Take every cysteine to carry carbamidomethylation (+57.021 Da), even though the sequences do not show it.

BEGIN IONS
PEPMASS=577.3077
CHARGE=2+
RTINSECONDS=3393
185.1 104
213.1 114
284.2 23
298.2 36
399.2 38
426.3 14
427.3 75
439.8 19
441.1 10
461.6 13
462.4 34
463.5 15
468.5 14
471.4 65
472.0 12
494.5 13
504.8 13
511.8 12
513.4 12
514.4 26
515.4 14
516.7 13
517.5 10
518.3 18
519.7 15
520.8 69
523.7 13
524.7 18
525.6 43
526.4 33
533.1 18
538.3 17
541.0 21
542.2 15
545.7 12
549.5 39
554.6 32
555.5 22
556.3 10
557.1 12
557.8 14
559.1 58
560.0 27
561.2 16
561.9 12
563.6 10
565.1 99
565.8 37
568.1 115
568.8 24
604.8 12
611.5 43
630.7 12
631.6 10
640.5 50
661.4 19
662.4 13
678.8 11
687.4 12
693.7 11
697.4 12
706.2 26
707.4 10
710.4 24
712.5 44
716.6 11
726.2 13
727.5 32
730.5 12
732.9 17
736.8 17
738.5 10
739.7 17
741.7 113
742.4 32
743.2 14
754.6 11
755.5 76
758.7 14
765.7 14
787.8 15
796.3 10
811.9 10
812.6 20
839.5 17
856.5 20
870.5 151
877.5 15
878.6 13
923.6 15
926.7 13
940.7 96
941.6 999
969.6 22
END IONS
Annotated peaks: y8 (941.6) | y7 (870.5) | precursor-H2O++ (568.1) | b2 (213.1) | y1 (185.1) | y6 (755.5) | y3 (427.3) | y9++ (520.8) | y8++ (471.4) | y5 (640.5) | b6-NH3 (611.5) | b4 (399.2) | y2 (298.2) | y4 (526.4) | b7 (727.5) | b5 (514.4) | b7-NH3 (710.4) | b3 (284.2) | b9 (969.6)
Best candidate: LVADDNVEIR[+10.0083]
Estimated confidence: very strong
Elemental formula: C42[13C]6H82N10[15N]4O18
Monoisotopic mass: 1152.6014 Da
Precursor error: -0.5 ppm
Explained intensity: 57%
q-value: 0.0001
Source protein: HPr kinase/phosphorylase (hprK, A6QF68)
Protein positions: 171-180
Species: Staphylococcus aureus
Precursor neutral mass: 1152.601 Da
Order not shown by the fragments: none

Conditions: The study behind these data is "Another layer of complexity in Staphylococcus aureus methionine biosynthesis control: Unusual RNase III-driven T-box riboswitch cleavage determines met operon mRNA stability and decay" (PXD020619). Derived from Staphylococcus aureus subsp. aureus str. Newman. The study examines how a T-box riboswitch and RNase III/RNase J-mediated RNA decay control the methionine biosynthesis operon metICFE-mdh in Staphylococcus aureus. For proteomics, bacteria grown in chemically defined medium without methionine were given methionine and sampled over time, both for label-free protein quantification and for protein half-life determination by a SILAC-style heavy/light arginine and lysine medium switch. The digestion used trypsin. Fragmented by CID. The fragment scans are low resolution (about ±0.5 m/z).